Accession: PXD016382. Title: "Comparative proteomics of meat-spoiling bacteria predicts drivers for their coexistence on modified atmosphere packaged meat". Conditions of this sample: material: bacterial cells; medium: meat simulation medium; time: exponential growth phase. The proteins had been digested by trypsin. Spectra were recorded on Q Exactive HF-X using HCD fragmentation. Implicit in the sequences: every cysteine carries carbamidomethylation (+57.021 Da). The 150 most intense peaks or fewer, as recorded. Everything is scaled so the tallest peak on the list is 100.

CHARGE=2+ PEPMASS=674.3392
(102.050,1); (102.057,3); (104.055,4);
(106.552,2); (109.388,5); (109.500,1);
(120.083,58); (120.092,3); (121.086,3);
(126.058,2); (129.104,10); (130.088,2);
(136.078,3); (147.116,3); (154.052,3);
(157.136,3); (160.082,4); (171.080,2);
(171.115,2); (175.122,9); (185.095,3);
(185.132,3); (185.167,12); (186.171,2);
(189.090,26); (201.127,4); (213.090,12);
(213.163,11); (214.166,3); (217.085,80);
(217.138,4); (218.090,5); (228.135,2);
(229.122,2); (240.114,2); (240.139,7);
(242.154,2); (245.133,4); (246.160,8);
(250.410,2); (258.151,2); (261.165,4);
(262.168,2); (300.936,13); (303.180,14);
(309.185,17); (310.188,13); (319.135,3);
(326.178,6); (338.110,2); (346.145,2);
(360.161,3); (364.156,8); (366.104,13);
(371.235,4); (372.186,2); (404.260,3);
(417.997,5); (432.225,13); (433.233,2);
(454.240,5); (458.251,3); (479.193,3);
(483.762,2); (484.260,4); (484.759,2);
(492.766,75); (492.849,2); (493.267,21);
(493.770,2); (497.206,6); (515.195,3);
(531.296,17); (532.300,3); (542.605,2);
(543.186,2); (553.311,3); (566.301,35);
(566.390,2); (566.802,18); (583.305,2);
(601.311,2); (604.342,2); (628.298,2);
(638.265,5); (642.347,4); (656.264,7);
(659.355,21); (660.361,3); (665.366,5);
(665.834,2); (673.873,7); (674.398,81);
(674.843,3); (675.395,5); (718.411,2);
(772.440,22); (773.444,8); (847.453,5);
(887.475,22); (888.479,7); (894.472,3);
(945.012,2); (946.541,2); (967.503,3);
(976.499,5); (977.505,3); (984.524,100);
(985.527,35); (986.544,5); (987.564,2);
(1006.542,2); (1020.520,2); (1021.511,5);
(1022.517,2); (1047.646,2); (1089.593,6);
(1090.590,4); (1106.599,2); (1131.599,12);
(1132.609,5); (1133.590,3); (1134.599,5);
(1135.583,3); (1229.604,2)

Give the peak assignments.
y1 175.122, y2 303.180, y3 432.225, y4 531.296, y5 659.355, y6 772.440, y7 887.475, y8 984.524, y8^2 492.766, y9 1131.599, y9^2 566.301, b2 217.085, b3 364.156, y8-NH3 967.503, y8-H2O^2 483.762, b3-H2O 346.145, a2 189.090, parent-NH3^2 665.834, int(PD-CO) 185.095, int(DL-CO) 201.127, int(PD) 213.090, int(FP-CO) 217.138, int(QV) 228.135, int(DL) 229.122, int(LQ) 242.154, int(FP) 245.133, int(PDL) 326.178, int(FPD) 360.161, immonium E 102.057, immonium F 120.083, immonium F+i 121.086, b2+i 218.090, y3+i 433.233, y8^2+i 493.267, y8^2+2i 493.770, y4+i 532.300, y9^2+i 566.802, y5+i 660.361, y6+i 773.444, y7+i 888.479, y8+i 985.527, y9+i 1132.609

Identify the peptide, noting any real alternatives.
SEFPDLQVEQR
Estimated confidence: 99%

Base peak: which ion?
For m/z 984.524, the assignment is y8: the last 8 residues (PDLQVEQR), charge 1+.

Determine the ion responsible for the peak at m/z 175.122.
The annotation at m/z 175.122 is y1, which stands for the last residue (R), charge 1+.

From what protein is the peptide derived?
RNA-binding transcriptional accessory protein (CKN69_05935, A0A2R8A344, Carnobacterium divergens), residues 430 to 440 (shared; other genes: 1).

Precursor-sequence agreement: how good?
theoretical_mz=674.3306; error=+12.8 ppm.